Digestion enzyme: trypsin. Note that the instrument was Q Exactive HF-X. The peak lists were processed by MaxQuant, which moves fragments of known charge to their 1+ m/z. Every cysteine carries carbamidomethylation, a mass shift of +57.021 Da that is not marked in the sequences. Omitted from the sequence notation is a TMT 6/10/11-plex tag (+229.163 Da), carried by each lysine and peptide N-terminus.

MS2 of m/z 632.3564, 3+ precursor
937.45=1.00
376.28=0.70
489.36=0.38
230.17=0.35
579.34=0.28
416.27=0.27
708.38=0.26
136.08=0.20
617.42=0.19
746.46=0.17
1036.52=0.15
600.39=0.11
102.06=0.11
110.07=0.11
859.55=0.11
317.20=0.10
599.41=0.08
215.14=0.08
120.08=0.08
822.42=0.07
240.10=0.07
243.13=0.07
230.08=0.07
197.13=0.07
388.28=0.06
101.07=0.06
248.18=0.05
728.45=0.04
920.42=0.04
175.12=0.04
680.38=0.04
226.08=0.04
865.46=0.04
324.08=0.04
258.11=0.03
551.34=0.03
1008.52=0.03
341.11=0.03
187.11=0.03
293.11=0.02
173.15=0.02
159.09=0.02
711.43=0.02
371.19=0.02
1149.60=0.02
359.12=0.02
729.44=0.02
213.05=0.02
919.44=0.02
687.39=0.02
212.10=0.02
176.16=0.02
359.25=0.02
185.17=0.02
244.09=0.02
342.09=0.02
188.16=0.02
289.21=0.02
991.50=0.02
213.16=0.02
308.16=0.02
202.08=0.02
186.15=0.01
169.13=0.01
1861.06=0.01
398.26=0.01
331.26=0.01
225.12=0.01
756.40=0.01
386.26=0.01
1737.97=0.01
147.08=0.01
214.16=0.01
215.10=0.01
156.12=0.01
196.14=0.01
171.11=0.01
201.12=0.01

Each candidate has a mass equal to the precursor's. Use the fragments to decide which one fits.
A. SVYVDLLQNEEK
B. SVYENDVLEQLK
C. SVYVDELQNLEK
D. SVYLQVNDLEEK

Option: B; peptide: SVYENDVLEQLK. The b and y ions that match come to 4 for A, 13 for B, 4 for C and 4 for D.

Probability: 99%
Ion assignments: 101.07: imm. Q | 102.06: imm. E | 136.08: imm. Y | 185.17: int VL-CO | 187.11: int DV-CO | 202.08: int ND-CO | 213.16: int VL | 215.10: int DV | 215.14: int LE-CO | 225.12: int LE-H2O | 226.08: int EN-H2O | 230.08: int ND | 230.17: whole tag | 240.10: int EQ-H2O | 243.13: int LE | 244.09: int EN | 258.11: int EQ | 289.21: a1 | 293.11: int YE | 317.20: b1 | 341.11: int END-H2O | 359.12: int END | 359.25: y1-NH3 | 371.19: int LEQ | 376.28: y1 | 388.28: a2 | 398.26: b2-H2O | 416.27: b2 | 489.36: y2 | 551.34: a3 | 579.34: b3 | 599.41: y3-H2O | 600.39: y3-NH3 | 617.42: y3 | 680.38: a4 | 708.38: b4 | 728.45: y4-H2O | 729.44: y4-NH3 | 746.46: y4 | 822.42: b5 | 859.55: y5 | 919.44: b6-H2O | 920.42: b6-NH3 | 937.45: b6 | 1008.52: a7 | 1036.52: b7 | 1149.60: b8